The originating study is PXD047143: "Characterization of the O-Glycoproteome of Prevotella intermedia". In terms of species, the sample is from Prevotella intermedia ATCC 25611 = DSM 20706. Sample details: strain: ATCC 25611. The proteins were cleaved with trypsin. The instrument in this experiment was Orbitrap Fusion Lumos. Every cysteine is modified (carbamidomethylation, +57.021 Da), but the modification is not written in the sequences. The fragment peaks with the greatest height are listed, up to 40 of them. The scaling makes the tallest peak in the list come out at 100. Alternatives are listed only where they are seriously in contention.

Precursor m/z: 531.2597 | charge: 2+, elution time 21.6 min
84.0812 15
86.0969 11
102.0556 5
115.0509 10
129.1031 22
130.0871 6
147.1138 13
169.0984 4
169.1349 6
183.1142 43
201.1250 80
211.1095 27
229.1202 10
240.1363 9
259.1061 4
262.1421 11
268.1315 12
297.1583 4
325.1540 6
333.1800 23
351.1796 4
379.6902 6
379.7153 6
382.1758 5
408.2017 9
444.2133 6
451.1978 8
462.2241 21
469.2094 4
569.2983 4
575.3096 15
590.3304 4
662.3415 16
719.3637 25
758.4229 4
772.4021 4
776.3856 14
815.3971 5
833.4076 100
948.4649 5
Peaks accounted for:
  833.4076 y9
  201.1250 a2
  211.1095 b2-H2O
  719.3637 y7
  333.1800 y3
  129.1031 y1-H2O
  462.2241 y4
  662.3415 y6
  575.3096 y5
  84.0812 imm K-NH3
  776.3856 y8
  147.1138 y1
  268.1315 b3-H2O
  262.1421 y2
  86.0969 imm L/I
  115.0509 int(GG)
  229.1202 b2
  408.2017 y9-H2O^2
  444.2133 y4-H2O
  379.6902 y8-H2O^2
  325.1540 b4-H2O
  130.0871 y1-NH3
  102.0556 a1
  382.1758 b5-H2O
  815.3971 y9-H2O
  259.1061 int(GGGS)
  351.1796 y7-H2O^2
  469.2094 b6-H2O
First choice: EVGGGSLEADK (confidence 99%)
Monoisotopic mass: 1060.5037 Da
Precursor error: +1.1 ppm
Intensity explained: 83%
Order not shown by the fragments: E1-V2